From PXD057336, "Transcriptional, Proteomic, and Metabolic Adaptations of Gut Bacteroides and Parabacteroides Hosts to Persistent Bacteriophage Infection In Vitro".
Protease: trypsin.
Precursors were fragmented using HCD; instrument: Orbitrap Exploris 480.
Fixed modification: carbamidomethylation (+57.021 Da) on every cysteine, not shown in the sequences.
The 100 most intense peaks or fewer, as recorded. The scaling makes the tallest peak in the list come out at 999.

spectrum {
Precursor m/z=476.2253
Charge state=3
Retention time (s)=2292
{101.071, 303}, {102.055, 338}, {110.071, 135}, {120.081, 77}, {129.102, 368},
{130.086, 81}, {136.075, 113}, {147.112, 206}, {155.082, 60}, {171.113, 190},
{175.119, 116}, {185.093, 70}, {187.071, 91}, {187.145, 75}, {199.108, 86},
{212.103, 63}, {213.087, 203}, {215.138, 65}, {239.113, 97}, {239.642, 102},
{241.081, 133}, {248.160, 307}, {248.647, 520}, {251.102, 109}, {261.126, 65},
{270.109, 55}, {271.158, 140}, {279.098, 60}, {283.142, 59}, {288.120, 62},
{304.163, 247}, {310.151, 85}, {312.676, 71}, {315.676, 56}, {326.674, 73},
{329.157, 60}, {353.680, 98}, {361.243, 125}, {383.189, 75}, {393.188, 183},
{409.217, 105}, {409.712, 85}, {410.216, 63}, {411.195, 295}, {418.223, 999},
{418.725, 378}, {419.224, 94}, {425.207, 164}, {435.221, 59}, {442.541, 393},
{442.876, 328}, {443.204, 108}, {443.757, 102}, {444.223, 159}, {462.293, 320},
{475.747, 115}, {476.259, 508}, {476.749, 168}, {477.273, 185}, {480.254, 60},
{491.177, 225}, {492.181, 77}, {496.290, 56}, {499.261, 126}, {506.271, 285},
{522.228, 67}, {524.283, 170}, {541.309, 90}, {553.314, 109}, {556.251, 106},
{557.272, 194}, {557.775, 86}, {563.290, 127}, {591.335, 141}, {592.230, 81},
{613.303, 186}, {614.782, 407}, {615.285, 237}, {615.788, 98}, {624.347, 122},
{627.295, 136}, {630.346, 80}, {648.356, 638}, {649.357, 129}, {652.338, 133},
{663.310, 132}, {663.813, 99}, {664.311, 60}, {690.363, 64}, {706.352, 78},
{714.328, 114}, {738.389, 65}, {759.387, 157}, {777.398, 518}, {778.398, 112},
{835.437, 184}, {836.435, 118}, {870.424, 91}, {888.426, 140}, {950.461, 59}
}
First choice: TPDYDPNAKYSR (near certain)
Mods: none
Theoretical neutral mass: 1425.6525 Da
Mass error: +1.1 ppm
Explained intensity: 36%
Bonds covered: 10 of 11
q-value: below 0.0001
Neutral mass: 1425.654 Da
Residues whose order the peaks leave open: Y10-S11
Peaks accounted for: 136.075 = Imm-Y, 171.113 = a2+, 175.119 = y1+, 199.108 = b2+, 283.142 = internal-PNA, 304.163 = y5-NH3++, 312.676 = y5++, 409.217 = y7-H2O++, 409.712 = y7-NH3++, 410.216 = y7-NH3++ iso1, 418.223 = y7++, 418.725 = y7++ iso1, 419.224 = y7++ iso2, 425.207 = y3+, 442.541 = y11+++, 442.876 = y11+++ iso1, 491.177 = internal-PDYD, 492.181 = internal-PDYD iso1, 553.314 = y4+, 557.272 = y9++, 557.775 = y9++ iso1, 592.230 = b5+, 614.782 = y10++, 615.285 = y10++ iso1, 615.788 = y10++ iso2, 624.347 = y5+, 663.310 = y11++, 663.813 = y11++ iso1, 664.311 = y11++ iso2, 738.389 = y6+, 835.437 = y7+, 836.435 = y7+ iso1, 950.461 = y8+
Another precursor seems to contribute: ATHTIQEGETLTK/3 at m/z 476.91, with 147.112 = y1+, 248.160 = y2+, 310.151 = b3+, 361.243 = y3+, 411.195 = b4+, 462.293 = y4+, 524.283 = b5+, 591.335 = y5+, 648.356 = y6+, 652.338 = b6+, 777.398 = y7+